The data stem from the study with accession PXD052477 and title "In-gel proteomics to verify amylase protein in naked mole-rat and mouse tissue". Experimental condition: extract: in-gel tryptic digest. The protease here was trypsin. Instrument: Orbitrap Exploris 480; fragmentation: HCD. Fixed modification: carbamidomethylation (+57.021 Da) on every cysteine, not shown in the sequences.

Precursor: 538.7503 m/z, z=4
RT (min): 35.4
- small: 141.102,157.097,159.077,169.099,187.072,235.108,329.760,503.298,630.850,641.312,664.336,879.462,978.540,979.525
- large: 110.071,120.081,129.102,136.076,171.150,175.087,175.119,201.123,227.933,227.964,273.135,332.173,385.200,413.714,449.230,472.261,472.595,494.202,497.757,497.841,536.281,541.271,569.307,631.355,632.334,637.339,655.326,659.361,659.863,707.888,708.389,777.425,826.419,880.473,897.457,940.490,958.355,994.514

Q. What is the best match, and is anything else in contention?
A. FSGWYDSDLSPAGHEEAKR (secure)

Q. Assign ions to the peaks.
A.
110.071 immonium H
120.081 immonium F
136.076 immonium Y
175.119 y(1)
201.123 int. LS
235.108 b(2)
332.173 y(9)+++
385.200 y(6)++
413.714 y(7)++
449.230 y(8)++
494.202 int. SGWY
497.757 y(9)++
503.298 y(4)
541.271 y(10)++
632.334 y(5)
655.326 y(12)++
826.419 y(7)
897.457 y(8)
958.355 b(8)
994.514 y(9)

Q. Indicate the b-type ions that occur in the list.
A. b2 and b8.

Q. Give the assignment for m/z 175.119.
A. Assignment for m/z 175.119: y(1), i.e. the last residue (R), charge 1+.